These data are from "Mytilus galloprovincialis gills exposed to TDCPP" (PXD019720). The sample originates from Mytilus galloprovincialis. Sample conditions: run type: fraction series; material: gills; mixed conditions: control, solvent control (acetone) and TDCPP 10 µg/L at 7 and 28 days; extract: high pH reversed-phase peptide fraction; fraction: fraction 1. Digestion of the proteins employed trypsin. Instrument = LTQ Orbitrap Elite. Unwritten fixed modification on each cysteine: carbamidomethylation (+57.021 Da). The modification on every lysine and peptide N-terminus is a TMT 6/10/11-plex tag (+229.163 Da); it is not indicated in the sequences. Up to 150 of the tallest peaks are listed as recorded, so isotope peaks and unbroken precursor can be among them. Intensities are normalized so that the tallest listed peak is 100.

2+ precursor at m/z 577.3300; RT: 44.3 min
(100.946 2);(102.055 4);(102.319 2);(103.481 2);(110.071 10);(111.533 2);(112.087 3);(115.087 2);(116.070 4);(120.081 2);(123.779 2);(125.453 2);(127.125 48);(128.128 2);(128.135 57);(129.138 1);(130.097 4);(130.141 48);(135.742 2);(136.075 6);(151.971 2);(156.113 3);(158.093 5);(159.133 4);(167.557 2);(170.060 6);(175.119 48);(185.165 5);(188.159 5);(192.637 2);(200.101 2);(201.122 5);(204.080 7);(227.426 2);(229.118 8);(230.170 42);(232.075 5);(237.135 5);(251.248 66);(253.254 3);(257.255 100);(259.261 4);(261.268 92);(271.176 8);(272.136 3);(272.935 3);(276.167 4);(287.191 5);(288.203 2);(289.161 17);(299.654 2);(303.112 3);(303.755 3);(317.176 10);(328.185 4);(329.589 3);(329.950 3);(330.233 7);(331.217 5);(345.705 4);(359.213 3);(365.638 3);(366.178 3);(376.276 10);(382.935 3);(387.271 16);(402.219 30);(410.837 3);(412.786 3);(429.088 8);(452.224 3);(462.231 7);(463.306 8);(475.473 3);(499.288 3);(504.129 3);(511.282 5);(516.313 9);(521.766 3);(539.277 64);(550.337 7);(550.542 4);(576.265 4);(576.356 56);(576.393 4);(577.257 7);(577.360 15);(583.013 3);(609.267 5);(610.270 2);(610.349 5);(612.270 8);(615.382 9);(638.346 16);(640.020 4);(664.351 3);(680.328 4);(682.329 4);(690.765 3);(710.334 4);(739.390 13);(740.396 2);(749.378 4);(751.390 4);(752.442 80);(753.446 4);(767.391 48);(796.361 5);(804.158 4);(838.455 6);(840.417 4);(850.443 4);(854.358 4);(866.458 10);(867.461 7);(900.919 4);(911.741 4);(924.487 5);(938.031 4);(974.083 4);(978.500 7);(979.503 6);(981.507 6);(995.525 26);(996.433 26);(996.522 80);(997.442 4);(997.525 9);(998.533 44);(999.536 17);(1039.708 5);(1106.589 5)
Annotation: 175.119 [y1] | 288.203 [y2] | 387.271 [y3] | 516.313 [y4] | 615.382 [y5] | 752.442 [y6] | 287.191 [b1] | 402.219 [b2] | 539.277 [b3] | 638.346 [b4] | 767.391 [b5] | 866.458 [b6] | 158.093 [y1-NH3] | 271.176 [y2-NH3] | 499.288 [y4-NH3] | 850.443 [y7-NH3] | 749.378 [b5-H2O] | 511.282 [a3] | 610.349 [a4] | 739.390 [a5] | 328.185 [int(VEV)] | 366.178 [int(HVE)] | 102.055 [imm. E] | 110.071 [imm. H] | 112.087 [imm. R-NH3] | 230.170 [whole tag] | 127.125 [reporter] | 128.128 [reporter] | 128.135 [reporter] | 129.138 [reporter] | 130.141 [reporter] | 740.396 [a5 M+1] | 753.446 [y6 M+1] | 867.461 [b6 M+1]
Rank 1: GDHVEVIR, high
Formula: C47[13C]4H85N14[15N]O15
Monoisotopic mass: 1152.6454 Da
Error: +0.0 ppm
Intensity explained: 40%
Backbone bonds with an ion: 7 of 7
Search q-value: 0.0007
From protein: C1q domain-containing protein (MGAL_10B068460, A0A8B6BRR3)
Location: 201-208
Organism: Mytilus galloprovincialis
Precursor neutral mass: 1152.645 Da